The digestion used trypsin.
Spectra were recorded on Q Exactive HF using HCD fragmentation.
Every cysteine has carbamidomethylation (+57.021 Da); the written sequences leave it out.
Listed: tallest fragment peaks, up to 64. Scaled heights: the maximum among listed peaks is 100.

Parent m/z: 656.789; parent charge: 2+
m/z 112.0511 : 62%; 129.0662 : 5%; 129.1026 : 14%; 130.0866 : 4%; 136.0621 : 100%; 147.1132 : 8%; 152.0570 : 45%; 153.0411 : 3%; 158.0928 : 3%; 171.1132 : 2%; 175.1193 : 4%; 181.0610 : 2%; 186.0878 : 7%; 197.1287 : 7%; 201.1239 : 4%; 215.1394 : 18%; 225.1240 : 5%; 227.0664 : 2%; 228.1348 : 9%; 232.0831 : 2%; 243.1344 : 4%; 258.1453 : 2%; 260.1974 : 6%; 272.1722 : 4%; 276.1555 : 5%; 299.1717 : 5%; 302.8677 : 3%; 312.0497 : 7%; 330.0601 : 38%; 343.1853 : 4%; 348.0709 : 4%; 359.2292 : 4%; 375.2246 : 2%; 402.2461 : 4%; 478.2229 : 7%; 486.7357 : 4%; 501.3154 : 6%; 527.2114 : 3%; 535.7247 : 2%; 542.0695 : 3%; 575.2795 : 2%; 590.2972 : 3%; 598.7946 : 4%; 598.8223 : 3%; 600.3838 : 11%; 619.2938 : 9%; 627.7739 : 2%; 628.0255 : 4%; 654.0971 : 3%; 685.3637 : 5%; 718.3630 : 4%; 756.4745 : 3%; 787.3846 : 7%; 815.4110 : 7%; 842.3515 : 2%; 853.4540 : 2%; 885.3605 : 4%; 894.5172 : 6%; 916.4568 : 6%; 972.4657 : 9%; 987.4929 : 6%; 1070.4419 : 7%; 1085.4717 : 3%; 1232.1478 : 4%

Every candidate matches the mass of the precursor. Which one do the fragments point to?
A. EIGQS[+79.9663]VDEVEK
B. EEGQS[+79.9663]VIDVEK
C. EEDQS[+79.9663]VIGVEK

EIGQS[+79.9663]VDEVEK, choice A. Ion matches (b and y): 9 for A, 3 for B and 3 for C.

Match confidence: confident, 99%
Ion assignments: y1-H2O 129.1026; y1-NH3 130.0866; y1 147.1132; a2 215.1394; b2-H2O 225.1240; b2 243.1344; y2-H2O 258.1453; y2 276.1555; y3 375.2246; y9-H3PO4++ 486.7357; y9-NH3++ 527.2114; y9++ 535.7247; y5 619.2938; y6 718.3630; y7-H3PO4 787.3846; y7 885.3605; y9-H3PO4 972.4657; y9 1070.4419